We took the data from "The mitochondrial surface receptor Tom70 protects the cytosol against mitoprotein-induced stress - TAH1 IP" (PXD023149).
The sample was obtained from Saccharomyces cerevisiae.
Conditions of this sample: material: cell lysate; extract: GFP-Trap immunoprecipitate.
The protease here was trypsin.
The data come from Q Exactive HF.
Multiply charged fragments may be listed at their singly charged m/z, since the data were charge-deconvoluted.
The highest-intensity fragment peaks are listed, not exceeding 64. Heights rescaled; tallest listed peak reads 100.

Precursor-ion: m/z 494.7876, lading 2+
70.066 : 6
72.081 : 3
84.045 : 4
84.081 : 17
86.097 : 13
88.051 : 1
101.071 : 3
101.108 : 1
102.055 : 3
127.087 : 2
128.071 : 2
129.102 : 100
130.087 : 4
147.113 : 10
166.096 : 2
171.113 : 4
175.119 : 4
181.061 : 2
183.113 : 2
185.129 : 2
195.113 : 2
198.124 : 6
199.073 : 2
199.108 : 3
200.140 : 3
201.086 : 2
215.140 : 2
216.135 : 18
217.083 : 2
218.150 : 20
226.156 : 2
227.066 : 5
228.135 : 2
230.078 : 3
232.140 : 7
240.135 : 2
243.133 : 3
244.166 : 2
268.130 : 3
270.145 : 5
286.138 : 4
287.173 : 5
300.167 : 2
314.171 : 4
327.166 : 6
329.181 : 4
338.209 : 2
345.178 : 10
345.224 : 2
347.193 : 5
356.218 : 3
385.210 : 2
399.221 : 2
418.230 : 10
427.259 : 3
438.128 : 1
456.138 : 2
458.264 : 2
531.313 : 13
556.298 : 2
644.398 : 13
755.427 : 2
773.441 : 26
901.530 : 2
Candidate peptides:
- SKEILAEAK (99%)
Molecular formula: C43H77N11O15; Monoisotopic mass: 987.5601 Da; Mass error: +0.6 ppm; Share of listed intensity explained: 79%; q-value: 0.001; Protein match: Immunoglobulin G-binding protein A (spa, P38507); Protein positions: 310-318; Protein's organism: Staphylococcus aureus; Precursor neutral mass: 987.561 Da
Interpreted peaks: 147.113 is y1; 218.150 is y2; 347.193 is y3; 418.230 is y4; 531.313 is y5; 644.398 is y6; 773.441 is y7; 901.530 is y8; 216.135 is b2; 345.178 is b3; 458.264 is b4; 129.102 is y1-H2O; 130.087 is y1-NH3; 200.140 is y2-H2O; 329.181 is y3-H2O; 755.427 is y7-H2O; 198.124 is b2-H2O; 199.108 is b2-NH3; 327.166 is b3-H2O; 185.129 is int(LA); 201.086 is int(AE); 215.140 is int(EI-CO); 243.133 is int(EI); 314.171 is int(LAE); 338.209 is int(EIL-H2O); 356.218 is int(EIL); 385.210 is int(LAEA); 427.259 is int(EILA); 84.045 is imm E-H2O; 84.081 is imm K-NH3; 86.097 is imm L/I; 101.108 is imm K; 102.055 is imm E